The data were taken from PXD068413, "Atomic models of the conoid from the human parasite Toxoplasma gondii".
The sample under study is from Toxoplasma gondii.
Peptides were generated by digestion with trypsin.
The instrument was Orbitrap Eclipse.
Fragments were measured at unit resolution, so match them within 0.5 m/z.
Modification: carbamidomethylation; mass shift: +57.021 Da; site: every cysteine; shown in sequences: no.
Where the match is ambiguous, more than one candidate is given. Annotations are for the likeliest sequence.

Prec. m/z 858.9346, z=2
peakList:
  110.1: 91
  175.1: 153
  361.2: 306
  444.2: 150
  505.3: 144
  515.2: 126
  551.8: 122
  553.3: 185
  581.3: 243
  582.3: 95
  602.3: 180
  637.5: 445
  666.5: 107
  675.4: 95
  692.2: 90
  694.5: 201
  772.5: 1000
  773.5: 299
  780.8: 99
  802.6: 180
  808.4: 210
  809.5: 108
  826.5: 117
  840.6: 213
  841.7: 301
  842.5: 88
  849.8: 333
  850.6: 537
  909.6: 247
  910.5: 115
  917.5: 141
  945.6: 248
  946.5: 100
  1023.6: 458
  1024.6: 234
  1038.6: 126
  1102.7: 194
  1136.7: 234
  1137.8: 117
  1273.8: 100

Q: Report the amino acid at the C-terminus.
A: Arginine, i.e. R.

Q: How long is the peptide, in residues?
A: 15 residues in total.

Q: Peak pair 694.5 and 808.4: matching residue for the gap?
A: The gap is 113.9, which matches asparagine (N), residue mass 114.0.

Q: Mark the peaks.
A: 175.1 = y1 +R, 505.3 = y4 +CLG, 675.4 = y6 +GI, 772.5 = y7 +P, 909.6 = y8 +H, 1023.6 = y9 +N, 1136.7 = y10 +L, 1273.8 = y11 +H, 637.5 = y11²⁺, 802.6 = y14²⁺ +SQD, 444.2 = b4, 581.3 = b5 +H, 694.5 = b6 +L, 808.4 = b7 +N, 945.6 = b8 +H, 553.3 = a5, 666.5 = a6, 849.8 = precursor-H2O²⁺, 110.1 = imm. H, 582.3 = b5 iso1, 773.5 = y7 iso1, 809.5 = b7 iso1, 910.5 = y8 iso1, 946.5 = b8 iso1, 1137.8 = y10 iso1

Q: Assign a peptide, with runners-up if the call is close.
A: LSQDHLNHPGICLGR
Est. probability: 0.99
Also possible: none found

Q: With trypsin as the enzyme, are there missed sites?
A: No.

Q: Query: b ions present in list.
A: b4, b5, b6, b7 and b8.

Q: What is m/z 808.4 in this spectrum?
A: The ion b7 gives the peak at m/z 808.4; it corresponds to the first 7 residues (LSQDHLN), charge 1+.

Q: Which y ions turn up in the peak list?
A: y1, y4, y6, y7, y8, y9, y10, y11 and y14.